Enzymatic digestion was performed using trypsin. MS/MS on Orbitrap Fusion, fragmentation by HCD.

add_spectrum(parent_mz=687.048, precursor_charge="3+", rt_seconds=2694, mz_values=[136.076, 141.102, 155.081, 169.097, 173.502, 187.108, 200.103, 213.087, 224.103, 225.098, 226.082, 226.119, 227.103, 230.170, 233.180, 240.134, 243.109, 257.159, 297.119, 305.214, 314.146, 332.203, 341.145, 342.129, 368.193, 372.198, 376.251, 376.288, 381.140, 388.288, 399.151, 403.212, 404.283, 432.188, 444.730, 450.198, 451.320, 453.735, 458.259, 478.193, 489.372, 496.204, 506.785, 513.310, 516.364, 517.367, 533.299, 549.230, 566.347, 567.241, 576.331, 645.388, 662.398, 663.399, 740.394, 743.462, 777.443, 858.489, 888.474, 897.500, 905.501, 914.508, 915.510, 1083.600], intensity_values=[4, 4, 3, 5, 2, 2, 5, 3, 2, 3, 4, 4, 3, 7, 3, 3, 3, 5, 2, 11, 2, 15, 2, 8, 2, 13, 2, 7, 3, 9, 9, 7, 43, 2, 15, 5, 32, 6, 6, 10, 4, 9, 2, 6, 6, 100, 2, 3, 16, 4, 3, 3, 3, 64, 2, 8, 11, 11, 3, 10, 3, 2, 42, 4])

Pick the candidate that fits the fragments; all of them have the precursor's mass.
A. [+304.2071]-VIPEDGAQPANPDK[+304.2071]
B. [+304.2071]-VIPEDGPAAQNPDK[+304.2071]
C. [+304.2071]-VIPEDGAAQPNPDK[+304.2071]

Result: B, [+304.2071]-VIPEDGPAAQNPDK[+304.2071].

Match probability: 0.99
Fragment ions:
* 451.320 = y1
* 566.347 = y2
* 663.399 = y3
* 332.203 = y3^2+
* 777.443 = y4
* 905.501 = y5
* 404.283 = b1
* 517.367 = b2
* 743.462 = b4
* 858.489 = b5
* 915.510 = b6
* 1083.600 = b8
* 645.388 = y3-18
* 888.474 = y5-17
* 897.500 = b6-18
* 376.288 = a1
* 489.372 = a2
* 141.102 = PA-28 internal
* 155.081 = GP internal
* 169.097 = PA internal
* 200.103 = AQ internal
* 213.087 = PD internal
* 226.119 = GPA internal
* 227.103 = PE internal
* 240.134 = PAA internal
* 243.109 = QN internal
* 314.146 = AQN internal
* 341.145 = DGPA internal
* 342.129 = PED internal
* 368.193 = PAAQ internal
* 399.151 = PEDG internal
* 496.204 = PEDGP internal
* 567.241 = PEDGPA internal
* 305.214 = whole tag